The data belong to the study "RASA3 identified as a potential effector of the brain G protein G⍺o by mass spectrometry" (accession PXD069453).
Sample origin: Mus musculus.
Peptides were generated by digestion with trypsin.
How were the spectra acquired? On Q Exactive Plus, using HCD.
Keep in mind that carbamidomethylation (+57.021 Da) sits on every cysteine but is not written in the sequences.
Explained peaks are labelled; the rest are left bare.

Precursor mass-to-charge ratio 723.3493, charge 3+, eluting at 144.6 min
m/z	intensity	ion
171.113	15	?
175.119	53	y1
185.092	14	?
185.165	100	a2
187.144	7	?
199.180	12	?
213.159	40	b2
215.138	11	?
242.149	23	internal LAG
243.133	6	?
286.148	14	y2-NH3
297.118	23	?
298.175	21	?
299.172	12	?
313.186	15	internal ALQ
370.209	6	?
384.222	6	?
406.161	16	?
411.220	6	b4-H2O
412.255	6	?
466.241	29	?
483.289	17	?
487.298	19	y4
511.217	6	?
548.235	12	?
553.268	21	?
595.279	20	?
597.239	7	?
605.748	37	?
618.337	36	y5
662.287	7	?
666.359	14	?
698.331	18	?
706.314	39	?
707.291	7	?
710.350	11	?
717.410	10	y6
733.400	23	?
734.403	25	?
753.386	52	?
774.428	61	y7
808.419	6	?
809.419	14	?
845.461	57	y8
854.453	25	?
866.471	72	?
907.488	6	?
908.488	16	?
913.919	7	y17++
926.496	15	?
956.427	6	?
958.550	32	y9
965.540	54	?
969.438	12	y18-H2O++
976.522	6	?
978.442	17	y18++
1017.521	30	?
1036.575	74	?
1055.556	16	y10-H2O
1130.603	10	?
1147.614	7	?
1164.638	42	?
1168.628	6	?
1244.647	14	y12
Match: VIESTQDLGNDLAGVMALQR with a calcium ion in place of two protons (+37.947 Da); the site is not settled
Posterior probability: 0.90
Protein: Spectrin beta chain, non-erythrocytic 1 (Sptbn1, Q62261)
Species: Mus musculus
Measured neutral mass: 2167.026 Da